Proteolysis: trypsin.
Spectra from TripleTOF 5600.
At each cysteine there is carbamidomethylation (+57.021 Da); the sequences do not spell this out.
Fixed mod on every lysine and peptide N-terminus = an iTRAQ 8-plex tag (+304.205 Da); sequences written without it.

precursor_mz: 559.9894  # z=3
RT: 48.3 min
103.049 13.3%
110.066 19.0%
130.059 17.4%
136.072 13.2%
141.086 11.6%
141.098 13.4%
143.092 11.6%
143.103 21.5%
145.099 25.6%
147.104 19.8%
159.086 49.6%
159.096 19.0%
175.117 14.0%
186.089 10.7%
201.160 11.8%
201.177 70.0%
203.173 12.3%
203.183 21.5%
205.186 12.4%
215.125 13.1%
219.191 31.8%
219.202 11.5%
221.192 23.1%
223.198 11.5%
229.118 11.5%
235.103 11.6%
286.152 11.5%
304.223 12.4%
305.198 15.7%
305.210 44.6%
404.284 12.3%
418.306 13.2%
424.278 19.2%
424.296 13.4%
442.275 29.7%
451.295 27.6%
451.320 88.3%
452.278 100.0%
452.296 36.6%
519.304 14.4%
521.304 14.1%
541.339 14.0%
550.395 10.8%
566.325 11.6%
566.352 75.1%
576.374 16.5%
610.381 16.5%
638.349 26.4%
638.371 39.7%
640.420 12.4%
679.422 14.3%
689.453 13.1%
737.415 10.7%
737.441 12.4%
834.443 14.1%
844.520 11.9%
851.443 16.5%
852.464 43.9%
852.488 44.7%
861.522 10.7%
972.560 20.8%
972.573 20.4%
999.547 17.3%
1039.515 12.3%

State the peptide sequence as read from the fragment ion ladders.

Neutral mass 1676.946 Da (precursor m/z 559.9894, 3+).

y fragments, read from the C-terminus, starting with one water and one proton (19.018):
y1 451.320: +432.302 = K(+304.21)
y2 566.352: +115.032 = D
y3 679.422: +113.070 = L/I
MH+ - last y ion: 998.53 = a gap of unknown composition

b-ion ladder, read starting at the N-terminus, from a single proton (1.007):
b1 452.278: +451.271 = F with the terminal +304.21
b2 638.371: +186.093 = W
b3 737.441: +99.070 = V
b4 852.464: +115.023 = D
b5 999.547: +147.083 = F
Between the last b ion and the whole peptide (MH+ - H2O): 660.40 = a gap of unknown composition

We match the spectrum to FWVDFIDK, calculated mass 1676.939 Da. These steps cannot tell L from I.

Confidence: confident, 99%
Assignments: y_1 451.320; y_2 566.352; y_3 679.422; b_1 452.278; b_2 638.371; b_3 737.441; b_4 852.464; b_5 999.547; b_4-H2O 834.443; a_1 424.278; a_2 610.381; Imm-W 159.096